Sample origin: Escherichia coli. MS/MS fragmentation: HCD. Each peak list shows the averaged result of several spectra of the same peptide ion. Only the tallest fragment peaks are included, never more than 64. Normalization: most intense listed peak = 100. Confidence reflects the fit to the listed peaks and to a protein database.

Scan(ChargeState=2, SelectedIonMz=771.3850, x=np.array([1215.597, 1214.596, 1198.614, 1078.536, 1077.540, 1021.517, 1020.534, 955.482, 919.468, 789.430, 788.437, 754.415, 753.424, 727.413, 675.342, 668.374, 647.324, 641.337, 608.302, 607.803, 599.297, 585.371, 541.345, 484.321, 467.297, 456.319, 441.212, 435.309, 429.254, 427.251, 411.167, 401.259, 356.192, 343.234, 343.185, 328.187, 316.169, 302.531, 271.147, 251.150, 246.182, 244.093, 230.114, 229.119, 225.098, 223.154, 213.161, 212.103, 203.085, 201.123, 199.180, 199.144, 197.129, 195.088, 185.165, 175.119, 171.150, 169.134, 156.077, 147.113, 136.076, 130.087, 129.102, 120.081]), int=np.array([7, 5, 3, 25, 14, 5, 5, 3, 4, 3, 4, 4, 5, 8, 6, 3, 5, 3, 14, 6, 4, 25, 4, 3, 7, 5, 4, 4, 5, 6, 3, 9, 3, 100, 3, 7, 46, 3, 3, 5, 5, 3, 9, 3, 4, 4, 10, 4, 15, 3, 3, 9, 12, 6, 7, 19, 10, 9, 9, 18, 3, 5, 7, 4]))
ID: VVEMQSEAGAIATVH [90%]
PTMs: none
Molecular formula: C65H108N18O23S
Monoisotopic mass: 1540.7555 Da
Backbone bonds with an ion: 6 of 14
Species: Escherichia coli
What each peak is: y1 at 156.077, a2 at 171.150, b2 at 199.144, b3 at 328.187, y3 at 356.192, b4-18 at 441.212, y12^2+ at 607.803, y7 at 668.374, y10 at 955.482, y12 at 1214.596